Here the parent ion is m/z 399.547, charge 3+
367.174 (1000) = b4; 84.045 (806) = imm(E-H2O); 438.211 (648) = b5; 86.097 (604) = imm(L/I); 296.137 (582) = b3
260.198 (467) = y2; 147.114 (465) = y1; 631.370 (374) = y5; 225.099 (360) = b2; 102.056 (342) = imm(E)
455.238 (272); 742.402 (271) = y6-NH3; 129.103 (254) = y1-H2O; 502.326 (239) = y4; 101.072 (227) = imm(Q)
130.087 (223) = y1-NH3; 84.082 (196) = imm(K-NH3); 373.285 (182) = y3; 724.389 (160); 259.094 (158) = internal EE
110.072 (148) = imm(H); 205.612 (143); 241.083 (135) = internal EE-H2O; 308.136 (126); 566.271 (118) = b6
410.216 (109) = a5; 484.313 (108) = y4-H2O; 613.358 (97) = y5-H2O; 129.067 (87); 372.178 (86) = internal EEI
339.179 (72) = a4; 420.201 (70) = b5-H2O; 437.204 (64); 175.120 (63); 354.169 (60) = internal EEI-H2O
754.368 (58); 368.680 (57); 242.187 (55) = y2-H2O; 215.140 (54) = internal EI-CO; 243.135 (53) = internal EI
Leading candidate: SHAAAQEEILK
Reliability: 0.99
Also possible: none
Mods: none
Elemental formula: C51H85N15O18
Explained intensity: 89%
Bond coverage: 9 of 10
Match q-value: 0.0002
Source protein: RNA polymerase sigma factor RpoD (rpoD, A0AB37VFH4)
Species: Enterobacter cloacae
Precursor neutral mass: 1195.619 Da

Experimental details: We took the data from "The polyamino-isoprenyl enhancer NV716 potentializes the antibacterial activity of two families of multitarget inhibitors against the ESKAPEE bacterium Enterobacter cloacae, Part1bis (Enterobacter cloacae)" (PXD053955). In terms of species, the sample is from Enterobacter cloacae. Recorded for this sample: strain: ATCC 23355; material: cell lysate; extract: streptavidin enrichment of click-labelled proteins. enzyme=trypsin. Instrument of acquisition: Q Exactive Plus. These are deconvoluted peaks, so an ion of higher charge, the precursor included, can appear at its 1+ m/z.